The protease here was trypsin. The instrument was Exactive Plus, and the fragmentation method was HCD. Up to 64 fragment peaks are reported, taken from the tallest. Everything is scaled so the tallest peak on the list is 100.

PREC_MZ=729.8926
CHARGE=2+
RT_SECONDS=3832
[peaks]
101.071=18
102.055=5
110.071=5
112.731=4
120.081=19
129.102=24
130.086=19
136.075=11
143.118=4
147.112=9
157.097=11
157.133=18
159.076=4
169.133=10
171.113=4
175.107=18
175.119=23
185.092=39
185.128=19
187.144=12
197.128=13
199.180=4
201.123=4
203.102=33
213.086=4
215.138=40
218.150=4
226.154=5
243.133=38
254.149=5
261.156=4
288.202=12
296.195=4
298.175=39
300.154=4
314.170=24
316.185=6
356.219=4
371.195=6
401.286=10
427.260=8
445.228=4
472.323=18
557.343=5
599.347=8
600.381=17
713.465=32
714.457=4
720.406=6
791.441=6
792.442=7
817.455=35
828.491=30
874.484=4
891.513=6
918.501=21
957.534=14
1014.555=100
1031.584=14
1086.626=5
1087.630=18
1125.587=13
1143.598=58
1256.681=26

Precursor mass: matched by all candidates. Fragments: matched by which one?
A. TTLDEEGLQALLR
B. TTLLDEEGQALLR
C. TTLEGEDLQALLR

Option C. The number of matched b and y ions is 10 for A, 9 for B and 14 for C.

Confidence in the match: 99%
Explained peaks:
101.071 imm. Q
102.055 imm. E
157.133 int. AL-CO
175.107 a2
175.119 y1
185.092 b2-H2O
185.128 int. AL
187.144 int. TL-CO
197.128 int. TL-H2O
203.102 b2
215.138 int. TL
243.133 int. LE
288.202 y2
298.175 b3-H2O
300.154 int. LEG
316.185 b3
401.286 y3
445.228 b4
472.323 y4
600.381 y5
713.465 y6
828.491 y7
957.534 y8
1014.555 y9
1125.587 y10-H2O
1143.598 y10
1256.681 y11